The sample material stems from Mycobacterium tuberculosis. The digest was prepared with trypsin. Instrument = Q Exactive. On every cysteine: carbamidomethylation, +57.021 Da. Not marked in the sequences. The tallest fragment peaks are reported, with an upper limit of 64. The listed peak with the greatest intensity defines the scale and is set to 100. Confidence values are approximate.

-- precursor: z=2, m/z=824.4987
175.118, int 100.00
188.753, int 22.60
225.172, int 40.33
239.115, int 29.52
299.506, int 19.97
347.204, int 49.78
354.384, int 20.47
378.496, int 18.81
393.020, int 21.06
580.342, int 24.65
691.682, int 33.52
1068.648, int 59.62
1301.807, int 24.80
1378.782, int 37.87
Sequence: RLPNVPIVALVETAR, very likely
Mods: none
Calculated monoisotopic mass: 1646.9832 Da
Protein: Citrate lyase subunit beta (mcl1, A0A045K5Y1)
Protein positions: 125-139
Neutral mass: 1646.983 Da
Annotated peaks: y1 at 175.118, y3 at 347.204, y10 at 1068.648, y13 at 1378.782, b12 at 1301.807